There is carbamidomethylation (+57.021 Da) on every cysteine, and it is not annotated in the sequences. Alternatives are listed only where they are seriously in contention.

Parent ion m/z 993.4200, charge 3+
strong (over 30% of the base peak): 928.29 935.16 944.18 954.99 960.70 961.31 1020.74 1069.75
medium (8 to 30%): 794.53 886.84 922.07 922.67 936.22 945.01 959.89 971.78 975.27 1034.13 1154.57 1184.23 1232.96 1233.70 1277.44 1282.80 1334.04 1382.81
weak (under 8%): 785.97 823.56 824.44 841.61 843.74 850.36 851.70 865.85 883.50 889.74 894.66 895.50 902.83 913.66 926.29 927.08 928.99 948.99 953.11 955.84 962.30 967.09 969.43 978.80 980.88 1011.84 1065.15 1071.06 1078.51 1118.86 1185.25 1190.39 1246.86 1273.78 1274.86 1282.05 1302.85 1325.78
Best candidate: TLNSPSAAVAVS[+79.9663]DDS[+79.9663]ES[+79.9663]EKQSFVLTR
Estimated probability: 20%
Other candidates: TLNSPSAAVAVS[+79.9663]DDS[+79.9663]ESEKQS[+79.9663]FVLTR, probability 15%; TLNSPSAAVAVS[+79.9663]DDSES[+79.9663]EKQS[+79.9663]FVLTR, probability 10%; TLNSPSAAVAVS[+79.9663]DDSESEKQS[+79.9663]FVLT[+79.9663]R, probability 5%
Measured neutral mass: 2977.238 Da
Peaks accounted for, assuming the first: 794.53 -> y13-H3PO4(2+) | 824.44 -> b9-NH3 | 850.36 -> y7 | 922.07 -> y24(3+) | 959.89 -> y25(3+) | 960.70 -> parent-H3PO4(3+) | 1020.74 -> y17-H3PO4(2+) | 1034.13 -> y16(2+) | 1069.75 -> y17(2+) | 1154.57 -> y19(2+) | 1233.70 -> y21(2+) | 1282.05 -> y22(2+) | 1382.81 -> y24(2+)

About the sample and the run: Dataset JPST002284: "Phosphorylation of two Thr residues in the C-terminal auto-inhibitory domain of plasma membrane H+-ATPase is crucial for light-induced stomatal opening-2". The analysed material came from Arabidopsis thaliana. The sample: material: guard cell protoplasts; extract: phosphopeptide enrichment (HAMMOC titania). Digested with trypsin. Which instrument? LTQ Orbitrap. Fragments were measured at unit resolution, so match them within 0.5 m/z.